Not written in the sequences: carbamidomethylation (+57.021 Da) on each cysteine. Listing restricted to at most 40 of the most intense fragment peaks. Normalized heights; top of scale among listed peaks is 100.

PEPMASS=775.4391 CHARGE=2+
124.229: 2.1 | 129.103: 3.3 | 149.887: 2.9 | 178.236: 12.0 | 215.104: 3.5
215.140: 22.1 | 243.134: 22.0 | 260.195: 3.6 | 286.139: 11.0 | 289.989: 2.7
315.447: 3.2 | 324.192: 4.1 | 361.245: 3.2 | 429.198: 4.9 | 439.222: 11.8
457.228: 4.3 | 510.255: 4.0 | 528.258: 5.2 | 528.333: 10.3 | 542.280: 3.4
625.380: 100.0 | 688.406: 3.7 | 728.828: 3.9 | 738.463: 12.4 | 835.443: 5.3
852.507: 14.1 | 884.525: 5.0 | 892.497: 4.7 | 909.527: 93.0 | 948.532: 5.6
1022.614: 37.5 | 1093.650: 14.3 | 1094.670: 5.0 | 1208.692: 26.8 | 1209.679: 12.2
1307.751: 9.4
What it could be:
#1 ELVDALGNLPPQKR: 99%
Modifications: none
Chemical formula: C68H116N20O21
Bond coverage: 8 of 13
Organism: Trichoplusia ni
Observed mass: 1548.864 Da
Fragment matches: y5 (625.380); y8 (909.527); y9 (1022.614); a2 (215.140); b2 (243.134); y10 (1093.650); y7 (852.507); y6 (738.463); b4-H2O (439.222); int(VDA) (286.139); y4 (528.333); y12 (1307.751); y8-NH3 (892.497); b4 (457.228); b3-H2O (324.192); b5-H2O (510.255); int(VD) (215.104)

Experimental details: Organisms in this study: Spodoptera frugiperda and Trichoplusia ni. Experimental condition: strain: High Five; material: cells; extract: tryptic peptides, high pH reversed-phase prefractionated; method: MaxQuant Andromeda peak list, HCD FTMS. Proteins were proteolysed with trypsin. Fragments with a clear isotope pattern were recalculated as singly charged ions.